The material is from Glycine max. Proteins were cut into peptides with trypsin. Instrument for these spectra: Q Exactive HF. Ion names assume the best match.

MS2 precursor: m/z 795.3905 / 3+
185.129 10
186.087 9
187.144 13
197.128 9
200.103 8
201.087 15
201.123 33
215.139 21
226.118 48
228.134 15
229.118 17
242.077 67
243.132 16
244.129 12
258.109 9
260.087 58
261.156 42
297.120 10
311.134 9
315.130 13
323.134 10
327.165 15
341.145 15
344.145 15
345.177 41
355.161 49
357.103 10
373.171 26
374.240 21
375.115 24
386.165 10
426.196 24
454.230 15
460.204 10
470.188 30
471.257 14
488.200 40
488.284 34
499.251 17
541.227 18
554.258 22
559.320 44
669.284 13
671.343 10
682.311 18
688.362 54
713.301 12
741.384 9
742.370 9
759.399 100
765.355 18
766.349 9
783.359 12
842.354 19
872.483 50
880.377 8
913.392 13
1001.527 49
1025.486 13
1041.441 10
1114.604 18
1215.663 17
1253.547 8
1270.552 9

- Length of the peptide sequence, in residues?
  Peptide length = 22 residues.

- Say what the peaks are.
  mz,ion
759.399,y7
242.077,b3-18
260.087,b3
688.362,y6
872.483,y8
355.161,b4-18
1001.527,y9
226.118,internal PQ
559.320,y5
261.156,y2
345.177,a4
488.200,b5
488.284,y4
201.123,internal DI-28
470.188,b5-18
373.171,b4
426.196,internal PQEA
554.258,internal PQEAQ
215.139,internal TL
374.240,y3
842.354,b8
682.311,internal PQEAQQ
1114.604,y10
229.118,internal DI
1215.663,y11
243.132,internal LE
341.145,internal DPQ
344.145,internal DID
454.230,internal IDPQ
228.134,internal NL
201.087,internal EA
471.257,y4-17
187.144,internal TL-28
315.130,internal EAN
913.392,b9
244.129,y2-17
460.204,a5
1041.441,b10
386.165,internal AEAN
297.120,internal EAN-18
185.129,internal IA
197.128,internal TL-18
742.370,y7-17
741.384,y7-18
186.087,internal AN
1270.552,b12
258.109,internal QE
200.103,internal AQ

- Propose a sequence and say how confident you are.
  GSDIDPQEAQQTLEIAEANLNK, almost certain, 99%

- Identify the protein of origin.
  ATP synthase epsilon chain, chloroplastic (atpE, Q2PMU9), residues 85 to 106 (not unique: other genes encoding it, 1).

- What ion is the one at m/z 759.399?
  For m/z 759.399, the assignment is y7: the last 7 residues (AEANLNK), charge 1+.